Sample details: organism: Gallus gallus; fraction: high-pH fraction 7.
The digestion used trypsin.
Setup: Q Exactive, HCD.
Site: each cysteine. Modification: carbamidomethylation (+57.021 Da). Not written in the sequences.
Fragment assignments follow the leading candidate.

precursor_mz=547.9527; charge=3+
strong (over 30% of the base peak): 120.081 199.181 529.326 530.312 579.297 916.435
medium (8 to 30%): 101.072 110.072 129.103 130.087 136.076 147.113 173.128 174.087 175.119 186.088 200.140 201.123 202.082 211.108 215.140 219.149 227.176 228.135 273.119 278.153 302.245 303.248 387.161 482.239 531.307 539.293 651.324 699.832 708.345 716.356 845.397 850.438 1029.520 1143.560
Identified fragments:
* 147.113 = y1 +K
* 278.153 = y2 +M
* 482.239 = y4 +GF
* 579.297 = y5 +P
* 716.356 = y6 +H
* 845.397 = y7 +E
* 916.435 = y8 +A
* 1029.520 = y9 +I
* 1143.560 = y10 +N
* 651.324 = y12²⁺ +SA
* 708.345 = y13²⁺ +N
* 227.176 = b2 +LL
* 129.103 = y1-H2O
* 130.087 = y1-NH3
* 699.832 = y13-NH3²⁺
* 199.181 = a2
* 174.087 = internal NS-CO
* 186.088 = internal AN
* 200.140 = internal LN-CO
* 202.082 = internal NS
* 228.135 = internal LN
* 273.119 = internal NSA
* 387.161 = internal NSAN
* 110.072 = H immonium
* 120.081 = F immonium
Top hit: LLNSANIAEHPGFMK
Estimated probability: 99%
Alternatives: none
Mods: none; Formula: C73H116N20O21S; Calculated monoisotopic mass: 1640.8345 Da; Matched intensity: 70%; Cleavages seen: 11 of 14; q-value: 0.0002; Protein's organism: Gallus gallus; Neutral mass: 1640.836 Da; Residues whose order the peaks leave open: S4-A5, G12-F13